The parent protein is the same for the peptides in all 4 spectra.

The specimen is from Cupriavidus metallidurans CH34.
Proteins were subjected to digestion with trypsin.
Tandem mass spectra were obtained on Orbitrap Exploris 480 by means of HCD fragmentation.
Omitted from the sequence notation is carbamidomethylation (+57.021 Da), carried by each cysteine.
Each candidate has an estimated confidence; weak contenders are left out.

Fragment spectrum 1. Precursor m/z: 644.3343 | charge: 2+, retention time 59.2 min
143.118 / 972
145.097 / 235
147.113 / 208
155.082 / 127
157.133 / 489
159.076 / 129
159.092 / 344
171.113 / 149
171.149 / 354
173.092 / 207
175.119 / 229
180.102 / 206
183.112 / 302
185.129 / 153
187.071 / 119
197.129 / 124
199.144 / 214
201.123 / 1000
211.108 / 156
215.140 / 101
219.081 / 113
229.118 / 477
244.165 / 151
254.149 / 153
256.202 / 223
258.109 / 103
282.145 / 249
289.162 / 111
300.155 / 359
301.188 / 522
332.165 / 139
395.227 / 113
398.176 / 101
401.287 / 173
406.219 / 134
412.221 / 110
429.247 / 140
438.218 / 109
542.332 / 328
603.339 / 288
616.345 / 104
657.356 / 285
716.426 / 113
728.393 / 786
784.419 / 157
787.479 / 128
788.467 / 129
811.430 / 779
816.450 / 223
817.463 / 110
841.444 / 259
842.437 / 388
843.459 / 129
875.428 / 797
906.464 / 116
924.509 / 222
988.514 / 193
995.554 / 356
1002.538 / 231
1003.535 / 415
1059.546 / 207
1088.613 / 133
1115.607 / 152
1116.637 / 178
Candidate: EVAIM[+15.9949]ADLQGPK (0.99)
Fragment annotation: 147.113 (y1) | 244.165 (y2) | 301.188 (y3) | 429.247 (y4) | 542.332 (y5) | 657.356 (y6) | 728.393 (y7) | 875.428 (y8) | 438.218 (y8^2+) | 988.514 (y9) | 1059.546 (y10) | 229.118 (b2) | 300.155 (b3) | 412.221 (y4-NH3) | 811.430 (y8-CH4SO) | 406.219 (y8-CH4SO^2+) | 924.509 (y9-CH4SO) | 995.554 (y10-CH4SO) | 211.108 (b2-H2O) | 282.145 (b3-H2O) | 395.227 (b4-H2O) | 201.123 (a2) | 332.165 (internal AIM[+15.9949])

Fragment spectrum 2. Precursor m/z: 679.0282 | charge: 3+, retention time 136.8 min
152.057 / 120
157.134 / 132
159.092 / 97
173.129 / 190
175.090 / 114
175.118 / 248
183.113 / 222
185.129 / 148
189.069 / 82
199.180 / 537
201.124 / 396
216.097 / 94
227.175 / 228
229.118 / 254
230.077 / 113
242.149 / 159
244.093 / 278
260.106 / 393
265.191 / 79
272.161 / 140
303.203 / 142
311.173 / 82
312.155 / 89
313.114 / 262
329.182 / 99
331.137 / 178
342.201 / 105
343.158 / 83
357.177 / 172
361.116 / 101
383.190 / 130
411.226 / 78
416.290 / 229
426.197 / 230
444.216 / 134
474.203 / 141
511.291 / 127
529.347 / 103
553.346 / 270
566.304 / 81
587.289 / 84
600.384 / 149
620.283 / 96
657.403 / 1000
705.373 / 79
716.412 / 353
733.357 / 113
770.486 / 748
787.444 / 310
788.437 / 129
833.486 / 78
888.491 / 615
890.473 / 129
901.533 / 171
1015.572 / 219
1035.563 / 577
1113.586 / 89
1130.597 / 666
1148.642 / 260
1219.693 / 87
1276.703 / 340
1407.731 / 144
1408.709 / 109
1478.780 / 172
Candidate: IDQSIAMGALFTAYHLGVK (0.99)
Fragment annotation: 303.203 (y3) | 416.290 (y4) | 553.346 (y5) | 716.412 (y6) | 787.444 (y7) | 888.491 (y8) | 1035.563 (y9) | 1148.642 (y10) | 1219.693 (y11) | 1276.703 (y12) | 1407.731 (y13) | 1478.780 (y14) | 229.118 (b2) | 357.177 (b3) | 444.216 (b4) | 566.304 (y10-NH3^2+) | 426.197 (b4-H2O) | 201.124 (a2) | 329.182 (a3) | 242.149 (internal GAL) | 260.106 (internal AMG) | 272.161 (internal SIA)
Likely co-fragmented peptide: LLDNMLGALGLAR/2 at m/z 678.89, with 175.118 (y1) | 227.175 (b2) | 342.201 (b3) | 529.347 (y5) | 587.289 (b5) | 600.384 (y6) | 657.403 (y7) | 770.486 (y8) | 901.533 (y9) | 1015.572 (y10) | 1130.597 (y11)

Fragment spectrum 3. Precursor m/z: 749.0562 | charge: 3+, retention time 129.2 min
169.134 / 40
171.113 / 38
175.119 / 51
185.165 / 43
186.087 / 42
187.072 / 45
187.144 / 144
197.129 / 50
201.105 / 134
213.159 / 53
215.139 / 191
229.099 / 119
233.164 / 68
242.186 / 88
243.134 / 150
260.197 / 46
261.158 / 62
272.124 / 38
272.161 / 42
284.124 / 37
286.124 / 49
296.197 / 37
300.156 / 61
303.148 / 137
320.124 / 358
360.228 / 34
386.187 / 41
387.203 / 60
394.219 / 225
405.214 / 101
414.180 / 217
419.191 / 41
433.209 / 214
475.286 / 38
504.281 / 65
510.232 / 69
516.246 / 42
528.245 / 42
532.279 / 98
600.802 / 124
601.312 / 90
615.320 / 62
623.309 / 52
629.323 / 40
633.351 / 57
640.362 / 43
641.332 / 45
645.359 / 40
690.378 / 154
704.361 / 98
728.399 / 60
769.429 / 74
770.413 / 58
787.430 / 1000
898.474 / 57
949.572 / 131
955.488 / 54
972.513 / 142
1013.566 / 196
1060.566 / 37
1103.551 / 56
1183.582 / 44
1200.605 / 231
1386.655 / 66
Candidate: GDFIVLTIGEPMGQPGGTNTLK (0.99)
Fragment annotation: 260.197 (y2) | 475.286 (y4) | 633.351 (y6) | 690.378 (y7) | 787.430 (y8) | 394.219 (y8^2+) | 972.513 (y10) | 1103.551 (y11) | 1200.605 (y12) | 600.802 (y12^2+) | 1386.655 (y14) | 320.124 (b3) | 433.209 (b4) | 532.279 (b5) | 645.359 (b6) | 242.186 (y2-H2O) | 955.488 (y10-NH3) | 1183.582 (y12-NH3) | 728.399 (b7-H2O) | 405.214 (a4) | 504.281 (a5) | 171.113 (internal IG) | 185.165 (internal IV-CO) | 186.087 (internal GQ) | 187.072 (internal GE) | 187.144 (internal LT-CO) | 197.129 (internal LT-H2O) | 201.105 (internal PM-CO) | 213.159 (internal IV) | 215.139 (internal LT) | 229.099 (internal PM) | 233.164 (internal FI-CO) | 261.158 (internal FI) | 272.161 (internal TIG) | 284.124 (internal GEP) | 286.124 (internal PMG) | 300.156 (internal IGE) | 360.228 (internal FIV) | 414.180 (internal PMGQ) | 528.245 (internal PGGTNT)

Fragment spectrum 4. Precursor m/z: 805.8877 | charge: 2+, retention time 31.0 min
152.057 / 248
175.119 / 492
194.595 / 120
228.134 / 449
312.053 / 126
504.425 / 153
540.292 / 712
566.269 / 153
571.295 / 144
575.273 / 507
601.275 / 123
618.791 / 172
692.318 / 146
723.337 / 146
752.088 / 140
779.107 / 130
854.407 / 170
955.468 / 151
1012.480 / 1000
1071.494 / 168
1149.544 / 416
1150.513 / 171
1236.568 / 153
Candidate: LNFSHGTAQDHIDR (0.99)
Fragment annotation: 175.119 (y1) | 540.292 (y4) | 854.407 (y7) | 955.468 (y8) | 1012.480 (y9) | 1149.544 (y10) | 575.273 (y10^2+) | 1236.568 (y11) | 618.791 (y11^2+) | 692.318 (y12^2+) | 228.134 (b2) | 1071.494 (b10) | 566.269 (y10-H2O^2+)

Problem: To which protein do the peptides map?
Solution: Pyruvate kinase (pykA1, Q1LR38).

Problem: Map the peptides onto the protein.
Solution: LNFSHGTAQDHIDR (34-47), EVAIMADLQGPK (61-72), IDQSIAMGALFTAYHLGVK (359-377), GDFIVLTIGEPMGQPGGTNTLK (451-472).

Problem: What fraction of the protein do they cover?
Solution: They cover 14% of the protein, 67 of its 479 residues.